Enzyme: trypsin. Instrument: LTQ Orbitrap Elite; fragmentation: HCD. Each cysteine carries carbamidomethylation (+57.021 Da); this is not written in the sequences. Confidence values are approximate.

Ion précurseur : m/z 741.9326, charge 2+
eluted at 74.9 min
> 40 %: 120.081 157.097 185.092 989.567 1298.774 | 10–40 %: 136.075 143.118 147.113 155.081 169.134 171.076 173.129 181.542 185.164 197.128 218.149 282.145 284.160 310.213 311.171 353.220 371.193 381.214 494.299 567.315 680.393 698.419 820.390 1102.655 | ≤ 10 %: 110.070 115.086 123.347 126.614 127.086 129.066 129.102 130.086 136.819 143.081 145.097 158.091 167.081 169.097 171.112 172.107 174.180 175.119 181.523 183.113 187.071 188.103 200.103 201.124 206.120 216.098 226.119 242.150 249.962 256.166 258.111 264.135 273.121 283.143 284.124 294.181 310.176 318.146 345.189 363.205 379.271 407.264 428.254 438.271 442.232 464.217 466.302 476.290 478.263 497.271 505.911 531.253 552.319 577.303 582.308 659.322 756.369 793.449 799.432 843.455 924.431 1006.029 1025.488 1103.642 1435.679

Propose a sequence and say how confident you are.
  SPPVIPVLQEIYK, probability 99%

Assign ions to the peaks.
ion	m/z
y8	989.567
a2	157.097
y11	1298.774
b2	185.092
b4	381.214
int PVLQE	567.315
b3	282.145
b5	494.299
y9	1102.655
a4	353.220
y1	147.113
int PVI	310.213
imm Y	136.075
y12++	698.419
int LQE	371.193
y1-H2O	129.102
a5	466.302
b5-H2O	476.290
y6	793.449
b3-H2O	264.135
y1-NH3	130.086
int PPV	294.181
int PPVI	407.264
int PVLQ	438.271
y2	310.176
b2-H2O	167.081
b4-H2O	363.205

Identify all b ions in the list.
b2, b3, b4 and b5.

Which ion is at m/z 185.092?
The peak at m/z 185.092 is the ion b2, which here means the first 2 residues (SP), charge 1+.